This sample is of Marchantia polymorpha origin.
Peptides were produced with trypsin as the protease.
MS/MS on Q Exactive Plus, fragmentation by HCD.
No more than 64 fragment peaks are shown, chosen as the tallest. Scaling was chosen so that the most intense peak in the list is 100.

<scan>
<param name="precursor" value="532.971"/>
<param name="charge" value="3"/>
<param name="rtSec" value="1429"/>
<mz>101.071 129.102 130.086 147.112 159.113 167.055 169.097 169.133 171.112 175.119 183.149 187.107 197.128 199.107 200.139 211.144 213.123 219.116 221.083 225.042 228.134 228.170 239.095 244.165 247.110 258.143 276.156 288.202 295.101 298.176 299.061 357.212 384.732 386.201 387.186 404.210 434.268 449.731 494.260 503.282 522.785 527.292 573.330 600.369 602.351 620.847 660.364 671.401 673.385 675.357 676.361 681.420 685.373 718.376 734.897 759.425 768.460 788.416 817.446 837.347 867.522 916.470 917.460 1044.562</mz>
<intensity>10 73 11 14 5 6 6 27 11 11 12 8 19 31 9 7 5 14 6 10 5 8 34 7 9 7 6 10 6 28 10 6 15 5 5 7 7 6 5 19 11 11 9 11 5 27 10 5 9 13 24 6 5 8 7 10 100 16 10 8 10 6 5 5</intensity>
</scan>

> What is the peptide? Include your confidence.
1. KVEPVKQDAVVQEK: 0.99

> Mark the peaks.
* 101.071 = imm Q
* 129.102 = y1-18
* 130.086 = y1-17
* 147.112 = y1
* 211.144 = b2-17
* 228.170 = b2
* 258.143 = y2-18
* 276.156 = y2
* 357.212 = b3
* 386.201 = y3-18
* 387.186 = y3-17
* 404.210 = y3
* 449.731 = y8-18^2
* 503.282 = y4
* 522.785 = y9^2
* 527.292 = precursor-17^3
* 602.351 = y5
* 620.847 = y11^2
* 673.385 = y6
* 676.361 = y12-18^2
* 681.420 = b6
* 685.373 = y12^2
* 734.897 = y13^2
* 788.416 = y7
* 916.470 = y8
* 1044.562 = y9
Likely also present: TPVPAPVEKK (2+, m/z 533.32): b2 199.107, b3 298.176, y5 600.369, y7 768.460, y8 867.522